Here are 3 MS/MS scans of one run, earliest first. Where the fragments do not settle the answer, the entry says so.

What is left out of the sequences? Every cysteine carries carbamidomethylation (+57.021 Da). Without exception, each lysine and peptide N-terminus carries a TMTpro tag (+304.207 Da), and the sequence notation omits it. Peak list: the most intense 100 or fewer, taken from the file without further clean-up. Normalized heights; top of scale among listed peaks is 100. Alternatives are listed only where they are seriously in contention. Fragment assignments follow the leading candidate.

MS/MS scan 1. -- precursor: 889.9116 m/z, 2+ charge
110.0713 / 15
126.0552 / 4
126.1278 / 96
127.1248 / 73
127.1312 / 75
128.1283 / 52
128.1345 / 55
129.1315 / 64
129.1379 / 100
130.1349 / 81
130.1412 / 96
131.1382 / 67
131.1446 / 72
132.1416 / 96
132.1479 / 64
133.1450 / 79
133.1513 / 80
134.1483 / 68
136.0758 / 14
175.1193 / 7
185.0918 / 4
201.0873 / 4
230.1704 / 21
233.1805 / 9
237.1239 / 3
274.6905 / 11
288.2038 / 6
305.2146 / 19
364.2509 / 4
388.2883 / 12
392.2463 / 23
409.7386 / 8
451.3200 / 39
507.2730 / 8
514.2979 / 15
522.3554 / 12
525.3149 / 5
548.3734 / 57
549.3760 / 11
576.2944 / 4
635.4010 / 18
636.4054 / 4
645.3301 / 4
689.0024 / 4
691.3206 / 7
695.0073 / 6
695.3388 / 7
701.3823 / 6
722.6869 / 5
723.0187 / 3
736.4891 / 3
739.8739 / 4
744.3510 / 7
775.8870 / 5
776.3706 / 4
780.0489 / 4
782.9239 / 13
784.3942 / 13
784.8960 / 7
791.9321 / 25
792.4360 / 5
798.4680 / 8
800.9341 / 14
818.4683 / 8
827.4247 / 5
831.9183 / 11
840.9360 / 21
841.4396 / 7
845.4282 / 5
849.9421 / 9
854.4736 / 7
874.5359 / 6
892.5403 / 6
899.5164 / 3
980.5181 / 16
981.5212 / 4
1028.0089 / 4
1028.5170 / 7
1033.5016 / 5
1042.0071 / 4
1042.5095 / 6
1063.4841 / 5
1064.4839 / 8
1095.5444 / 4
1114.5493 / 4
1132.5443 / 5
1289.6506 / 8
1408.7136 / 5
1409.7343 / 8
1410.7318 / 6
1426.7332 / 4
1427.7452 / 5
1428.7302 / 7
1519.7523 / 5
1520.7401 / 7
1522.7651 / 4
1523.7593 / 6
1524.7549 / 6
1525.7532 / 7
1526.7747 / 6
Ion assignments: 451.3200 is y1 +K, 522.3554 is y2 +A, 736.4891 is y4 +TL, 392.2463 is b1 +S, 507.2730 is b2 +D, 892.5403 is y6-H3PO4, 576.2944 is b3-H3PO4, 691.3206 is b4-H3PO4, 364.2509 is a1, 305.2146 is intact tag, 126.1278 is tag reporter, 127.1248 is tag reporter, 127.1312 is tag reporter, 128.1283 is tag reporter, 128.1345 is tag reporter, 129.1315 is tag reporter, 129.1379 is tag reporter, 130.1349 is tag reporter, 130.1412 is tag reporter, 131.1382 is tag reporter, 131.1446 is tag reporter, 132.1416 is tag reporter, 132.1479 is tag reporter, 133.1450 is tag reporter, 133.1513 is tag reporter, 134.1483 is tag reporter
Sequences that fit: {"SDS[+79.9663]DS[+79.9663]STLAK": "45%", "SDS[+79.9663]DSS[+79.9663]TLAK": "45%", "SDSDS[+79.9663]S[+79.9663]TLAK": "5%"}
Positional isomers that this scan does not fully resolve.
Neutral mass: 1777.809 Da

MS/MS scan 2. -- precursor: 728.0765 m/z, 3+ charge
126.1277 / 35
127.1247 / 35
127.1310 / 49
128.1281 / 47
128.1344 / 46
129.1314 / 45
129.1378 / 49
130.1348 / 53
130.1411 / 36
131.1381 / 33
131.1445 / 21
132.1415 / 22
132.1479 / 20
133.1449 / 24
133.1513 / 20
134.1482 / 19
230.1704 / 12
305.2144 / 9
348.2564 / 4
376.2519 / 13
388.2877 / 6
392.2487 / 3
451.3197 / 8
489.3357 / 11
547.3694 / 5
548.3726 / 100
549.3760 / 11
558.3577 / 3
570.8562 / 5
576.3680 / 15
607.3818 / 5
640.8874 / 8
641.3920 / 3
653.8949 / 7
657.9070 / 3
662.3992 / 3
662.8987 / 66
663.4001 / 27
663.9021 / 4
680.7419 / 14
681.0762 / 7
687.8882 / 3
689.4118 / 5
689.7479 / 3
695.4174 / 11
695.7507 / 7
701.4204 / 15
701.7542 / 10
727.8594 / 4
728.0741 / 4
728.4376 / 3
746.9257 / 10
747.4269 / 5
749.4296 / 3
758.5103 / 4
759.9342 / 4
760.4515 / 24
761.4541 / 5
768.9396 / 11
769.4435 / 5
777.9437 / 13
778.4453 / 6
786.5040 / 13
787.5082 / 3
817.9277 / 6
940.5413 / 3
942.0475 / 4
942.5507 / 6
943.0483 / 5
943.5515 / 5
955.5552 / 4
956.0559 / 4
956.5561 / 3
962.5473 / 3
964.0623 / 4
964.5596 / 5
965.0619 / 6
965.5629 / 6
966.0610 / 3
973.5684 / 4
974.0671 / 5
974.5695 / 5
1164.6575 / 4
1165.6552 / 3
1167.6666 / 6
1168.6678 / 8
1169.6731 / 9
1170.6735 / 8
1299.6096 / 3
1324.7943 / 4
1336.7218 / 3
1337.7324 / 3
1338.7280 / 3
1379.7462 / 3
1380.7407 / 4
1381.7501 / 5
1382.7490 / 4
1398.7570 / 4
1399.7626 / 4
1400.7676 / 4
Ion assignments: 451.3197 is y1 +K, 548.3726 is y2 +P, 760.4515 is y4 +PD, 376.2519 is b1 +A, 489.3357 is b2 +L, 576.3680 is b3 +S, 786.5040 is b5 +PL, 570.8562 is b8²⁺ +PTR, 817.9277 is b12²⁺, 558.3577 is b3-H2O, 1324.7943 is b10-H3PO4, 662.8987 is b10-H3PO4²⁺, 768.9396 is b12-H3PO4²⁺, 348.2564 is a1, 758.5103 is a5, 695.4174 is prec-H3PO4³⁺, 728.0741 is prec³⁺, 305.2144 is intact tag, 126.1277 is tag reporter, 127.1247 is tag reporter, 127.1310 is tag reporter, 128.1281 is tag reporter, 128.1344 is tag reporter, 129.1314 is tag reporter, 129.1378 is tag reporter, 130.1348 is tag reporter, 130.1411 is tag reporter, 131.1381 is tag reporter, 131.1445 is tag reporter, 132.1415 is tag reporter, 132.1479 is tag reporter, 133.1449 is tag reporter, 133.1513 is tag reporter, 134.1482 is tag reporter, 549.3760 is y2+i, 663.4001 is b10-H3PO4²⁺+i, 663.9021 is b10-H3PO4²⁺+2i, 695.7507 is prec-H3PO4³⁺+i, 761.4541 is y4+i, 769.4435 is b12-H3PO4²⁺+i, 787.5082 is b5+i
Sequences that fit: {"ALSPLPTRTT[+79.9663]PDPK": "98%"}
Formula: C82[13C]14H163N20[15N]4O30P | Bonds covered: 8 of 13 | Neutral mass: 2181.208 Da | Stretches of unproven order: P4-L5, P6-R8, T9-T10, P11-D12

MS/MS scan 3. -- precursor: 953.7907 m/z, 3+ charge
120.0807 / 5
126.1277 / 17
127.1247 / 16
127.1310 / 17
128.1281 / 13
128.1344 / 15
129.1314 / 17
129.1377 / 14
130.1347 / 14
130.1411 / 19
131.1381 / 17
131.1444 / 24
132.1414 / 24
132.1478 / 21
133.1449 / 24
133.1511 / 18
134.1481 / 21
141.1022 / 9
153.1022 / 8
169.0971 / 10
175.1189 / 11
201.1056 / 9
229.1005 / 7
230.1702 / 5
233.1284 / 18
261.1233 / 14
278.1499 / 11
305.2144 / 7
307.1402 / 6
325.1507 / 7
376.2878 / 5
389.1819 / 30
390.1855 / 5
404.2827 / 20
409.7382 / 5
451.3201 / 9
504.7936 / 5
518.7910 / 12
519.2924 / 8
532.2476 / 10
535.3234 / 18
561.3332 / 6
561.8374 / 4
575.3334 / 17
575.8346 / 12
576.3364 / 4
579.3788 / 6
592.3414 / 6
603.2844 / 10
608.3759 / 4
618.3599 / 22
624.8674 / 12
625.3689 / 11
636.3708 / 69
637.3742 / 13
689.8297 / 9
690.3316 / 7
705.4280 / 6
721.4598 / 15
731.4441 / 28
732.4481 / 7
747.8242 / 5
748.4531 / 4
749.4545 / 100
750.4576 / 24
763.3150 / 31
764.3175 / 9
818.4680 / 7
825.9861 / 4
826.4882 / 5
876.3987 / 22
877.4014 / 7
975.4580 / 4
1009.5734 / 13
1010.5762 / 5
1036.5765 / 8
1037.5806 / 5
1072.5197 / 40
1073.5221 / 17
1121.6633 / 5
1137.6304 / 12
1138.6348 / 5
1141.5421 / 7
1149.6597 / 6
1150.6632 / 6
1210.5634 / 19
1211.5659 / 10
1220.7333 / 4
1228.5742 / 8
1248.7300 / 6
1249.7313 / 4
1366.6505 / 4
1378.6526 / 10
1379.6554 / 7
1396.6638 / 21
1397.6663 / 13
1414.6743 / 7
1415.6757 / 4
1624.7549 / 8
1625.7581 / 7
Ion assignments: 175.1189 is y1 +R, 532.2476 is y5, 603.2844 is y6 +A, 763.3150 is y7 +C, 876.3987 is y8 +I, 1072.5197 is y10 +PV, 747.8242 is y14²⁺, 404.2827 is b1 +V, 535.3234 is b2 +M, 636.3708 is b3 +T, 749.4545 is b4 +I, 1009.5734 is b6 +PY, 1137.6304 is b7 +Q, 1141.5421 is y11-H3PO4, 1228.5742 is y12-H3PO4, 1396.6638 is y14-H3PO4, 1624.7549 is y16-H3PO4, 618.3599 is b3-H2O, 731.4441 is b4-H2O, 376.2878 is a1, 608.3759 is a3, 721.4598 is a4, 141.1022 is int. PA-CO, 169.0971 is int. PA, 201.1056 is int. PM-CO, 229.1005 is int. PM, 233.1284 is int. PY-CO, 261.1233 is int. PY, 389.1819 is int. PYQ, 305.2144 is intact tag, 126.1277 is tag reporter, 127.1247 is tag reporter, 127.1310 is tag reporter, 128.1281 is tag reporter, 128.1344 is tag reporter, 129.1314 is tag reporter, 129.1377 is tag reporter, 130.1347 is tag reporter, 130.1411 is tag reporter, 131.1381 is tag reporter, 131.1444 is tag reporter, 132.1414 is tag reporter, 132.1478 is tag reporter, 133.1449 is tag reporter, 133.1511 is tag reporter, 134.1481 is tag reporter, 390.1855 is int. PYQ+i, 637.3742 is b3+i, 732.4481 is b4-H2O+i, 750.4576 is b4+i, 764.3175 is y7+i, 877.4014 is y8+i, 1010.5762 is b6+i, 1073.5221 is y10+i, 1138.6348 is b7+i, 1397.6663 is y14-H3PO4+i, 1625.7581 is y16-H3PO4+i
Sequences that fit: {"VMTIPYQPMPASS[+79.9663]PVICAGGQDR": "98%"}
Formula: C114[13C]7H197N30[15N]2O39PS3 | Bonds covered: 13 of 22 | Neutral mass: 2858.350 Da | Stretches of unproven order: P5-Y6, P8-M9, P10-S13, P14-V15, G19-D22

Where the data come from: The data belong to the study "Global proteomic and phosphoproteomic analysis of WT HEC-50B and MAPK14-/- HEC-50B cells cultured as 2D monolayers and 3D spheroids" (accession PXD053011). The biological source of the sample is Homo sapiens. Recorded for this sample: strain: HEC-50B; material: cells; time: 12 days culture; extract: phosphopeptides (Fe-NTA enrichment); mixed conditions: wild type and MAPK14 knockout, 2D monolayer and 3D spheroid; fraction: 4. The enzyme used for digestion was trypsin. MS/MS on Orbitrap Exploris 480, fragmentation by HCD.